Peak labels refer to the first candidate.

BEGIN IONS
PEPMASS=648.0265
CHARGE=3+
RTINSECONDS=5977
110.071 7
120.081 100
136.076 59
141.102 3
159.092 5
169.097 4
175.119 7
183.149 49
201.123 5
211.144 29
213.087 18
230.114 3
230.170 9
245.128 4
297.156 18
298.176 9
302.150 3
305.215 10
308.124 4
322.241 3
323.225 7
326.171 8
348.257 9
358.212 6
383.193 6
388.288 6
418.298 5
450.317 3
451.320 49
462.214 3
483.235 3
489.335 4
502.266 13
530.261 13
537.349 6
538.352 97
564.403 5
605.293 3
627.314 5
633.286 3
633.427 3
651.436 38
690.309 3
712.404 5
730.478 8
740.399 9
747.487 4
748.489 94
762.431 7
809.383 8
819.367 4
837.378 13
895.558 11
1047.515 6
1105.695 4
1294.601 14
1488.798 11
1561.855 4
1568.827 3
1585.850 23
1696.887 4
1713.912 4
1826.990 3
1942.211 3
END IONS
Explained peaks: 451.320: y_1, 538.352: y_2, 651.436: y_3, 748.489: y_4, 895.558: y_5, 1105.695: y_7, 308.124: b_3, 633.286: b_6, 690.309: b_7, 837.378: b_8, 1047.515: b_10, 633.427: y_3-H2O, 730.478: y_4-H2O, 819.367: b_8-H2O, 605.293: a_6, 809.383: a_8, 183.149: internal PL-CO, 201.123: internal LS, 211.144: internal PL, 213.087: internal PD, 245.128: internal FP, 298.176: internal PLS, 302.150: internal GFP, 326.171: internal PDI, 358.212: internal FPL, 383.193: internal PDIG, 530.261: internal PDIGF, 627.314: internal PDIGFP, 120.081: immonium F, 136.076: immonium Y, 305.215: cleaved tag
Interpretation: SGYPDIGFPLFPLSK[+304.2071] (confident, 99%)
Formula: C88[13C]7H141N17[15N]2O24
Calculated mass: 1941.0572 Da
Error: +0.2 ppm
Matched intensity: 76%
Protein: (E3-independent) E2 ubiquitin-conjugating enzyme (Ube2o, A0A8I6A0W6)

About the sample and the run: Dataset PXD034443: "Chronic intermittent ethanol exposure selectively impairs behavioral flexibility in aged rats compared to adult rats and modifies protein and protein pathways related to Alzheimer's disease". The sample derives from Rattus norvegicus. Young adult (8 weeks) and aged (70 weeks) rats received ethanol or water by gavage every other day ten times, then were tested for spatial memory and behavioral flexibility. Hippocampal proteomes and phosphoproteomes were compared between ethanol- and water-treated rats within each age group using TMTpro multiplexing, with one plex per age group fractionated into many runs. Sample conditions: material: hippocampus; time: young adult (8 weeks old at start); tmt mix: ethanol gavage and water gavage rats; fraction: 14. Digestion of the proteins employed trypsin. For these measurements the instrument was Q Exactive HF.